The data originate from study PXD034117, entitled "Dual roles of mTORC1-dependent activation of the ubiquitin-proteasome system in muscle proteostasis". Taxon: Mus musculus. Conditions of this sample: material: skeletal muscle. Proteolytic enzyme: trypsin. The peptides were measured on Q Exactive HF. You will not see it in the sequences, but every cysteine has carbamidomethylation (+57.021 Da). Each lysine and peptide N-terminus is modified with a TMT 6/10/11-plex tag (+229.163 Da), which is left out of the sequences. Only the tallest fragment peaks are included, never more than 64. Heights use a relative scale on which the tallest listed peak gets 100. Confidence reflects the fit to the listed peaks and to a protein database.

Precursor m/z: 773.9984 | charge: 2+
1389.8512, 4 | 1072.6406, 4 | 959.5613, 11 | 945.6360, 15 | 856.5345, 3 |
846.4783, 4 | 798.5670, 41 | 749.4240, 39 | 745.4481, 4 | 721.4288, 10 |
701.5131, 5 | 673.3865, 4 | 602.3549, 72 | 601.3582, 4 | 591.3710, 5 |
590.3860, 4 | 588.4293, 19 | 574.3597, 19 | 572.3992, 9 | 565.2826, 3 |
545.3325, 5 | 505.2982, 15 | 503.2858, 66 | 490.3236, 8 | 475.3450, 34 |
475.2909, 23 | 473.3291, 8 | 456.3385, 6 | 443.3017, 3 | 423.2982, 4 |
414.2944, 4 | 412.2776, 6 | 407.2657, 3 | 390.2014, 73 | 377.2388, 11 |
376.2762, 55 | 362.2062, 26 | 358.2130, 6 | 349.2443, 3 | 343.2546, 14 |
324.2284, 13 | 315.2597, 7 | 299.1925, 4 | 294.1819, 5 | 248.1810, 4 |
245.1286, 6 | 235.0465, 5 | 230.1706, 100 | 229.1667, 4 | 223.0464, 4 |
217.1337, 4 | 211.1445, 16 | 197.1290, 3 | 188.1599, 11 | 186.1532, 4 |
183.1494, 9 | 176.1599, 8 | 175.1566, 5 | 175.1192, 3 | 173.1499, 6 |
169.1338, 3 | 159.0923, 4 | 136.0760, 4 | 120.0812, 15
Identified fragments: 230.1706 tag ion; 390.2014 b1; 602.3549 b3; 503.2858 b2; 376.2762 y1; 798.5670 y5; 749.4240 b4; 475.3450 y2; 362.2062 a1; 475.2909 a2; 588.4293 y3; 574.3597 a3; 211.1445 internal PL; 945.6360 y6; 120.0812 immonium F; 324.2284 internal PLI; 959.5613 b6; 721.4288 a4; 183.1494 internal PL-CO; 358.2130 internal FPL; 245.1286 internal FP; 701.5131 y4; 1072.6406 b7; 846.4783 b5; 423.2982 internal PLIV; 217.1337 internal FP-CO
Candidate peptides:
1. CLVFPLIVK 0.99
PTMs: only the fixed ones | Calculated mass: 1545.9722 Da | Precursor mass error: +6.5 ppm | Protein match: Mitochondrial inner membrane protein OXA1L (Oxa1l, Q8BGA9) | Location: 148-156 | Taxon: Mus musculus | Neutral mass: 1545.982 Da